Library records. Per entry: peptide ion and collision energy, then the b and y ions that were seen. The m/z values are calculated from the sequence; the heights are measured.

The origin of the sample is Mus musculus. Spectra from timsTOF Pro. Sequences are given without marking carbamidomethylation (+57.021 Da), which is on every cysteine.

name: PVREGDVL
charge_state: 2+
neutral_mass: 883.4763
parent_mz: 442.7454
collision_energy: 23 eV
mz_array: [539.294, 654.321, 688.362, 753.389, 787.431]
intensity_array: [507, 999, 291, 850, 365]
ion: ["b5", "b6", "y6", "b7", "y7"]

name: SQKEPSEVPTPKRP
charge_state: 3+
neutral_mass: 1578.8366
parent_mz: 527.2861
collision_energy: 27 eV
mz_array: [344.193, 348.214, 393.685, 397.748, 400.267, 443.219, 473.235, 497.319, 505.785, 542.269, 554.311, 570.288, 598.367, 618.833, 657.320, 682.880, 695.420, 786.363, 794.488, 885.431, 923.531, 1010.563, 1083.532]
intensity_array: [216, 556, 317, 198, 115, 289, 393, 418, 32, 371, 400, 242, 216, 202, 170, 508, 999, 317, 267, 224, 227, 36, 133]
ion: ["b3", "y6 2+", "b7 2+", "y7 2+", "y3", "b8 2+", "b4", "y4", "y9 2+", "b10 2+", "y10 2+", "b5", "y5", "y11 2+", "b6", "y12 2+", "y6", "b7", "y7", "b8", "y8", "y9", "b10"]

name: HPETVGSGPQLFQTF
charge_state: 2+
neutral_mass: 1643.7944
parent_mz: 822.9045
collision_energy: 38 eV
mz_array: [364.162, 395.193, 542.261, 564.278, 621.299, 708.331, 765.353, 990.464, 1103.548]
intensity_array: [262, 285, 392, 738, 666, 535, 999, 440, 297]
ion: ["b3", "y3", "y4", "b5", "b6", "b7", "b8", "b10", "b11"]

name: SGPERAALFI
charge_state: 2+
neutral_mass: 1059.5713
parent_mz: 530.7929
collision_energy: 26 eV
mz_array: [392.254, 527.257, 598.294, 669.331, 782.416, 916.525, 929.484]
intensity_array: [436, 133, 234, 468, 999, 250, 330]
ion: ["y3", "b5", "b6", "b7", "b8", "y8", "b9"]

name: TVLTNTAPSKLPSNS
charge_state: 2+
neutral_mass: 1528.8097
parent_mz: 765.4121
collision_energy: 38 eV
mz_array: [307.125, 314.207, 404.178, 415.255, 517.262, 529.298, 630.346, 645.357, 701.383, 732.389, 798.436, 829.441, 885.468, 900.479, 1001.526, 1013.563]
intensity_array: [348, 423, 505, 261, 418, 353, 565, 277, 310, 212, 282, 999, 168, 358, 49, 223]
ion: ["y3", "b3", "y4", "b4", "y5", "b5", "b6", "y6", "b7", "y7", "b8", "y8", "b9", "y9", "y10", "b10"]

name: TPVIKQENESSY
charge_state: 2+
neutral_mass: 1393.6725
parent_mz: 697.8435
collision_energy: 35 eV
mz_array: [298.176, 356.145, 411.260, 485.188, 539.355, 599.231, 667.414, 796.456, 856.332, 910.499, 984.427, 1039.542, 1097.511]
intensity_array: [818, 809, 447, 999, 190, 628, 200, 514, 466, 466, 542, 447, 542]
ion: ["b3", "y3", "b4", "y4", "b5", "y5", "b6", "b7", "y7", "b8", "y8", "b9", "y9"]

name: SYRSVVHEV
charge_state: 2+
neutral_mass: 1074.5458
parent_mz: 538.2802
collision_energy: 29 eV
mz_array: [384.188, 407.204, 483.256, 494.236, 582.325, 593.304, 669.357, 692.373, 825.458, 829.432]
intensity_array: [215, 126, 197, 186, 101, 215, 107, 999, 69, 365]
ion: ["y3", "b3", "y4", "b4", "y5", "b5", "y6", "b6", "y7", "b7"]

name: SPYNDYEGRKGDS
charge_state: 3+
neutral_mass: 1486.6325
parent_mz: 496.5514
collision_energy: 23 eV
mz_array: [456.215, 513.728, 562.294, 570.749, 577.225, 619.316, 652.281, 691.802, 700.807, 740.289, 748.358, 911.422, 1026.449]
intensity_array: [300, 486, 433, 530, 159, 389, 999, 725, 195, 248, 469, 318, 354]
ion: ["y8 2+", "y9 2+", "y5", "y10 2+", "b5", "y6", "y11 2+", "b12 2+", "y12 2+", "b6", "y7", "y8", "y9"]

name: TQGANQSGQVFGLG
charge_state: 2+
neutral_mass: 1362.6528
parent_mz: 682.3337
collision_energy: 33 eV
mz_array: [358.172, 393.213, 472.215, 492.282, 600.274, 687.306, 744.327, 872.386, 971.454]
intensity_array: [669, 999, 455, 544, 384, 473, 624, 740, 437]
ion: ["b4", "y4", "b5", "y5", "b6", "b7", "b8", "b9", "b10"]

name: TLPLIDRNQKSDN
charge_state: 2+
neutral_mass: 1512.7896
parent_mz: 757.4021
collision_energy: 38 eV
mz_array: [312.192, 335.120, 425.276, 463.215, 538.360, 591.273, 653.387, 705.316, 809.488, 861.417, 976.444, 1051.589, 1089.528]
intensity_array: [345, 452, 654, 654, 595, 999, 369, 285, 131, 476, 380, 690, 678]
ion: ["b3", "y3", "b4", "y4", "b5", "y5", "b6", "y6", "b7", "y7", "y8", "b9", "y9"]

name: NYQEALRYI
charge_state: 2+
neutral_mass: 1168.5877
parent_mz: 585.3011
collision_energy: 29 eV
mz_array: [295.165, 406.172, 451.266, 535.215, 564.350, 606.252, 635.388, 719.336, 764.430, 875.437, 892.489, 1038.500, 1055.552]
intensity_array: [587, 301, 309, 361, 420, 182, 491, 369, 999, 151, 983, 274, 170]
ion: ["y2", "b3", "y3", "b4", "y4", "b5", "y5", "b6", "y6", "b7", "y7", "b8", "y8"]

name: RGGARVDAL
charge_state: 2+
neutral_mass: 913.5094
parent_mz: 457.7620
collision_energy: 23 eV
mz_array: [342.188, 573.336, 597.358, 644.373, 701.394, 758.416, 783.422]
intensity_array: [300, 331, 269, 543, 400, 999, 250]
ion: ["b4", "y5", "b6", "y6", "y7", "y8", "b8"]

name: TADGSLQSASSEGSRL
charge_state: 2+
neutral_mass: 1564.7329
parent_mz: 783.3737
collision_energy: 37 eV
mz_array: [345.140, 375.235, 432.173, 432.257, 545.257, 561.299, 648.331, 673.315, 735.363, 760.347, 806.400, 831.384, 893.432, 918.416, 1005.448, 1021.491]
intensity_array: [184, 225, 131, 353, 350, 269, 362, 481, 859, 69, 190, 147, 999, 184, 178, 568]
ion: ["b4", "y3", "b5", "y4", "b6", "y5", "y6", "b7", "y7", "b8", "y8", "b9", "y9", "b10", "b11", "y10"]

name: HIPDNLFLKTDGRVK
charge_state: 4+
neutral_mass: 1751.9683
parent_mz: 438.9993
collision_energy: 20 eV
mz_array: [402.240, 458.782, 463.230, 532.317, 577.273, 588.859, 645.880, 675.378, 690.357, 703.394, 803.473]
intensity_array: [317, 747, 471, 999, 487, 569, 479, 641, 430, 601, 300]
ion: ["y7 2+", "y8 2+", "b4", "y9 2+", "b5", "y10 2+", "y11 2+", "y6", "b6", "y12 2+", "y7"]